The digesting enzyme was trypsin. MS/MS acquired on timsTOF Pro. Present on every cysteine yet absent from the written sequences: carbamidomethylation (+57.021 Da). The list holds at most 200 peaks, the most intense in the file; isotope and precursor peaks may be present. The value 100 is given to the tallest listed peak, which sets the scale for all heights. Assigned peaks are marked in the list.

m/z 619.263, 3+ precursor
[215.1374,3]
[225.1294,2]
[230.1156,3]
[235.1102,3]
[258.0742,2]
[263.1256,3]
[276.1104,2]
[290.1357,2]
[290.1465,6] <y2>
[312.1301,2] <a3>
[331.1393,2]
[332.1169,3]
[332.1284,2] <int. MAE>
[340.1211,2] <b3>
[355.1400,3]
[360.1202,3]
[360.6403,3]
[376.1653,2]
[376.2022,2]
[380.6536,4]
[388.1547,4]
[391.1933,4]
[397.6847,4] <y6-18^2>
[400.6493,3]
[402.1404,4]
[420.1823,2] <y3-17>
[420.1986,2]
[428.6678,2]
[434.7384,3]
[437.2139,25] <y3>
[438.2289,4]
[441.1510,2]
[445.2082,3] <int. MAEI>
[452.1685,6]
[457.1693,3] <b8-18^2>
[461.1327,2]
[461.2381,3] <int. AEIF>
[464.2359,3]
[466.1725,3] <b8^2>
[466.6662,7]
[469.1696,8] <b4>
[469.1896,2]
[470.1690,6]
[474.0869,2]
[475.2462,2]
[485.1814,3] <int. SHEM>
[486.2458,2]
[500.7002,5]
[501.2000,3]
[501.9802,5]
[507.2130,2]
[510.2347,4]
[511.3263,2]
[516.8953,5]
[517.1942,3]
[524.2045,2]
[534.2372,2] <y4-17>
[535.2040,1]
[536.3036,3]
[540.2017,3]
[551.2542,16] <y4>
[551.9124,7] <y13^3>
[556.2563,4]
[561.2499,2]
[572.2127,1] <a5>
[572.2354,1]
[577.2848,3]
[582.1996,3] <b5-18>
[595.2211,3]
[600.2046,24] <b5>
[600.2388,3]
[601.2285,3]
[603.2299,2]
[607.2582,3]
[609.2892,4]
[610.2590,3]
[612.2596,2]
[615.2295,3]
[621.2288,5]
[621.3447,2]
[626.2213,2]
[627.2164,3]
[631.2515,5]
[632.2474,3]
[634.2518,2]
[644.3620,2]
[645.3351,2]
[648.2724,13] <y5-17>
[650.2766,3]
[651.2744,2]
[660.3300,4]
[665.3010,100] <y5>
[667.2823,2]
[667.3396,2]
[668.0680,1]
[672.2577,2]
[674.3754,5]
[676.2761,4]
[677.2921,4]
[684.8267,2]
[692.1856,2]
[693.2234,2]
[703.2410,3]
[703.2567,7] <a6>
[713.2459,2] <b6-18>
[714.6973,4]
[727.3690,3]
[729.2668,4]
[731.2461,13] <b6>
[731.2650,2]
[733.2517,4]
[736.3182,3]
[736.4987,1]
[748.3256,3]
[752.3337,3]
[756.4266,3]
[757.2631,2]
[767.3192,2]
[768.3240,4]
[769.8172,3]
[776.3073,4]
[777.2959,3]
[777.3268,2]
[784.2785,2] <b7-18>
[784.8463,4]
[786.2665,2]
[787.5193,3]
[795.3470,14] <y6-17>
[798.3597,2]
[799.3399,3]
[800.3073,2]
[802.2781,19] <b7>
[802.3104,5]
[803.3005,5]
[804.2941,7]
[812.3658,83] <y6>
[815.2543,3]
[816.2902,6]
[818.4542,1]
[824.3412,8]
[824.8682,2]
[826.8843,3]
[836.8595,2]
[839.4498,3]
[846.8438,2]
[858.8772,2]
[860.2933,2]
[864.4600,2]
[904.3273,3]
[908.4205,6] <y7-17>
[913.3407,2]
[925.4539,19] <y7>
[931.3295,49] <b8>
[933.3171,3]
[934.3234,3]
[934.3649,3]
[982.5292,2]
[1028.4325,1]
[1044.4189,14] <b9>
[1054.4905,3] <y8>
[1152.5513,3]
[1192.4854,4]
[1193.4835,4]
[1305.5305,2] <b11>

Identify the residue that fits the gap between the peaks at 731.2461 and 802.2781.
The distance between the peaks is 71.0320, which fits the residue mass of alanine (A), 71.0371.

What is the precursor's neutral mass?
Neutral mass = 3 × (m/z − 1.00728) = 1854.767 Da.

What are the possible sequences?
DSHEMMAEIFNNFDR
Chance of being right: 0.99